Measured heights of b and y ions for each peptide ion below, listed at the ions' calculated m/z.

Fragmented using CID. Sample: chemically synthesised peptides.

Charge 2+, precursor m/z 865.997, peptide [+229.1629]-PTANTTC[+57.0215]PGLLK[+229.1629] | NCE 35
ion at 376.276, 47 = y1+
ion at 428.271, 13 = b2+
ion at 458.778, 2 = y6++
ion at 489.360, 25 = y2+
ion at 499.308, 17 = b3+
ion at 602.444, 7 = y3+
ion at 613.351, 24 = b4+
ion at 652.366, 1 = y10++
ion at 659.465, 6 = y4+
ion at 714.398, 20 = b5+
ion at 756.518, 100 = y5+
ion at 815.446, 34 = b6+
ion at 916.549, 25 = y6+
ion at 975.477, 49 = b7+
ion at 1017.596, 25 = y7+
ion at 1118.644, 20 = y8+
ion at 1129.551, 11 = b9+
ion at 1232.687, 26 = y9+
ion at 1242.635, 25 = b10+
ion at 1303.724, 13 = y10+
ion at 1355.719, 31 = b11+
ion at 1404.772, 8 = y11+

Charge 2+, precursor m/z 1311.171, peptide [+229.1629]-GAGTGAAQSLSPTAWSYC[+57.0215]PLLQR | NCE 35
ion at 415.250, 2 = b3+
ion at 416.262, 5 = y3+
ion at 516.298, 5 = b4+
ion at 529.346, 7 = y4+
ion at 573.319, 10 = b5+
ion at 626.398, 29 = y5+
ion at 644.357, 17 = b6+
ion at 715.394, 17 = b7+
ion at 746.374, 2 = y12++
ion at 786.429, 22 = y6+
ion at 789.890, 5 = y13++
ion at 843.452, 37 = b8+
ion at 846.432, 5 = y14++
ion at 889.948, 2 = y15++
ion at 930.484, 34 = b9+
ion at 949.492, 22 = y7+
ion at 953.978, 2 = y16++
ion at 989.496, 5 = y17++
ion at 1025.015, 7 = y18++
ion at 1036.524, 54 = y8+
ion at 1043.568, 46 = b10+
ion at 1053.526, 5 = y19++
ion at 1104.049, 7 = y20++
ion at 1130.600, 78 = b11+
ion at 1132.560, 12 = y21++
ion at 1168.079, 7 = y22++
ion at 1222.604, 41 = y9+
ion at 1227.653, 5 = b12+
ion at 1293.641, 56 = y10+
ion at 1328.701, 12 = b13+
ion at 1394.688, 7 = y11+
ion at 1399.738, 24 = b14+
ion at 1491.741, 100 = y12+
ion at 1578.773, 68 = y13+
ion at 1585.817, 20 = b15+
ion at 1672.849, 7 = b16+
ion at 1691.857, 17 = y14+
ion at 1778.889, 34 = y15+
ion at 1835.913, 12 = b17+
ion at 1906.948, 12 = y16+
ion at 1977.985, 12 = y17+
ion at 1995.943, 22 = b18+

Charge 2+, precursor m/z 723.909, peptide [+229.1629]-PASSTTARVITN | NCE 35
ion at 234.108, 3 = y2+
ion at 327.223, 2 = b1+
ion at 398.260, 14 = b2+
ion at 438.251, 2 = y8++
ion at 485.292, 14 = b3+
ion at 501.283, 32 = b8++
ion at 525.283, 2 = y10++
ion at 550.817, 11 = b9++
ion at 560.801, 4 = y11++
ion at 572.324, 9 = b4+
ion at 602.362, 11 = y5+
ion at 607.359, 26 = b10++
ion at 657.883, 100 = b11++
ion at 673.372, 20 = b5+
ion at 774.419, 12 = b6+
ion at 845.457, 9 = b7+
ion at 875.495, 5 = y8+
ion at 962.527, 13 = y9+
ion at 1001.558, 3 = b8+
ion at 1049.559, 14 = y10+
ion at 1100.626, 2 = b9+
ion at 1120.596, 4 = y11+
ion at 1213.710, 5 = b10+